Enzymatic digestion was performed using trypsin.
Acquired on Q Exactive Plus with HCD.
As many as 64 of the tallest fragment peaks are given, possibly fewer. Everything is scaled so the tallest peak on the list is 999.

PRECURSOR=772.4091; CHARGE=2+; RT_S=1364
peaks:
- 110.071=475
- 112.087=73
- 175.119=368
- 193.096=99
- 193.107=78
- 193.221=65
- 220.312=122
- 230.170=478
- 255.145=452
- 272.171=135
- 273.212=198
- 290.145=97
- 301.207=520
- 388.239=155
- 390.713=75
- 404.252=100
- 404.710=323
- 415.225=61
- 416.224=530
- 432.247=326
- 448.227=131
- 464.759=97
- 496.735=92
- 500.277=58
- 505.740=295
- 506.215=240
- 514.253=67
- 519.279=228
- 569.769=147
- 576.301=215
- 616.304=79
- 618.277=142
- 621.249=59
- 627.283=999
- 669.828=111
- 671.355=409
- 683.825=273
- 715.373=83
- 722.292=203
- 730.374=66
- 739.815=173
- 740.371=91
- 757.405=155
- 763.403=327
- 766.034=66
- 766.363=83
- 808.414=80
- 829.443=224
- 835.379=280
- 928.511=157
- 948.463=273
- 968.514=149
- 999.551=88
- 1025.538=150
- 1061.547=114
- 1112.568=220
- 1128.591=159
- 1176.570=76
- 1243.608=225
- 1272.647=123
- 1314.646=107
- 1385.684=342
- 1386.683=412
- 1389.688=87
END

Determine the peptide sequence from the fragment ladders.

Neutral mass 1542.804 Da (precursor m/z 772.4091, 2+).

Stepping through the y ions from the C-terminus, beginning from water plus a proton (19.018):
y1 175.119: +156.101 = R
y2 272.171: +97.052 = P
y4 416.224: +144.053 = a gap that may be G + S (this step gives no order)
y6 616.304: +200.080 = a gap that may be A + E (this step gives no order)
y7 715.373: +99.069 = V
y? 968.514: +253.141 = a gap that may be P + R (this step gives no order)
y? 1025.538: +57.024 = G
y? 1112.568: +87.030 = S
y? 1243.608: +131.040 = M
Whole peptide (MH+) minus the last y ion: 300.20 = A with the terminal +229.16

b ladder from the N-terminus, baseline proton = 1.007:
b1 301.207: +300.200 = A with the terminal +229.16
b2 432.247: +131.040 = M
b3 519.279: +87.032 = S
b4 576.301: +57.022 = G
b6 730.374: +154.073 = a gap that may be G + P (this step gives no order)
b7 829.443: +99.069 = V
b8 928.511: +99.068 = V
b9 999.551: +71.040 = A
b10 1128.591: +129.040 = E
b12 1272.647: +144.056 = a gap that may be G + S (this step gives no order)
Remaining mass between the last b ion and MH+ - H2O: 253.15 = a gap that may be P + R (this step gives no order)

Together the steps give [+229.1629]-AMSG{154.073}VVAE{144.056}PR, with each open stretch written as its mass.

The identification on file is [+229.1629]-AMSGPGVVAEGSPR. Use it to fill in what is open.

PG weighs 154.074, for the gap of 154.073.
GS weighs 144.053, for the gap of 144.056.
The whole peptide comes to 1542.803 Da, against 1542.804 measured.

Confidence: 99%
Peak annotations:
  416.224 y4
  301.207 b1
  230.170 intact tag
  255.145 y2-17
  175.119 y1
  763.403 prec-18(2+)
  432.247 b2
  519.279 b3
  1243.608 y13
  829.443 b7
  1112.568 y12
  576.301 b4
  273.212 a1
  1128.591 b10
  928.511 b8
  1025.538 y11
  968.514 y10
  272.171 y2
  1272.647 b12
  404.252 a2
  999.551 b9
  715.373 y7
  616.304 y6
  112.087 Imm-R-17
  730.374 b6